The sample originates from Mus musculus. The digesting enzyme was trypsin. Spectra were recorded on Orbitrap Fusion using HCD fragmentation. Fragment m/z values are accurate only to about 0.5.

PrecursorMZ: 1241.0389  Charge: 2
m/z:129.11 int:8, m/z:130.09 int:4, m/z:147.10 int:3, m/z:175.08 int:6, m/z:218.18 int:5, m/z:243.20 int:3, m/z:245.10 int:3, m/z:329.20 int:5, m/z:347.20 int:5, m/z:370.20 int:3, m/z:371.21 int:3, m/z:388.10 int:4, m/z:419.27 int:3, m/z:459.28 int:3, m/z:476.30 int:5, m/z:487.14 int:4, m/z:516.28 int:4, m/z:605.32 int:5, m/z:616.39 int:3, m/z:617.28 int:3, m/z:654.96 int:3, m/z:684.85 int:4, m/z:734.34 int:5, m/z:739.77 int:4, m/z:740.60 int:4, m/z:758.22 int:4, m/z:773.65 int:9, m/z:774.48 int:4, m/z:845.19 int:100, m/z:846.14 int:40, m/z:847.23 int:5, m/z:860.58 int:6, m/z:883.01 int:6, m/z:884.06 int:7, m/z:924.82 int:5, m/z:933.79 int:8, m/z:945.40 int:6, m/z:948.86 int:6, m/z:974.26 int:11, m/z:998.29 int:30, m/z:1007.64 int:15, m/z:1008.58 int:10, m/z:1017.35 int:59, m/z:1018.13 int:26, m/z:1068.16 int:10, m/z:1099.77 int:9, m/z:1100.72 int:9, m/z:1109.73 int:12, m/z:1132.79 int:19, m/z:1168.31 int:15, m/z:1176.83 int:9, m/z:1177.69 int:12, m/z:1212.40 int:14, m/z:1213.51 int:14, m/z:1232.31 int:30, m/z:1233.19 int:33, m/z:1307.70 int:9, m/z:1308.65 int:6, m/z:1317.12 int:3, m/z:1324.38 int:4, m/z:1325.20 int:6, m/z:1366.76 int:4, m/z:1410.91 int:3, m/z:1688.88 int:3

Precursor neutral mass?
Evaluating 2 × (m/z − 1.00728) gives 2480.063 Da.

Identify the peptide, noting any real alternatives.
[Gln->pyro-Glu]-QMEDEKNSFREQLEEEEEAK
Est. probability: 0.99
Not ruled out: none close

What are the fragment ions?
y1-H2O+ 129.11
y1+ 147.10
y2+ 218.18
b2+ 243.20
y3-H2O+ 329.20
y3+ 347.20
y4+ 476.30
b4+ 487.14
y5+ 605.32
b5+ 616.39
y6+ 734.34
b8+ 945.40
y16++ 998.29
b17++ 1068.16
b18++ 1132.79
b19++ 1168.31
y19-H2O++ 1176.83
precursor-H2O++ 1232.31

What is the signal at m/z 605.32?
m/z 605.32: y5+, the last 5 residues (EEEAK), charge 1+.